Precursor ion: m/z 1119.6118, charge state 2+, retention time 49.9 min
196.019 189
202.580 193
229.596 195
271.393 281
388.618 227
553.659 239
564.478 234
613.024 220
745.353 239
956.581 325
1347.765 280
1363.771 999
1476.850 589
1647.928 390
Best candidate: ASNYGVGILPFYPLASGLLTGK
Probability correct: 60%
Observed mass: 2237.209 Da
Peak labels: 1363.771 -> y13 | 1476.850 -> y14 | 956.581 -> y10 | 745.353 -> b8-17

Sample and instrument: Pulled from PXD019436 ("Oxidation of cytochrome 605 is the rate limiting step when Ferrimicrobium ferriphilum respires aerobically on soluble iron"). In terms of species, the sample is from Ferrimicrobium acidiphilum DSM 19497. Recorded for this sample: strain: DSM 19497; material: cells. The digesting enzyme was trypsin. Mass spectrometer: Orbitrap Fusion. Fragmentation method: HCD.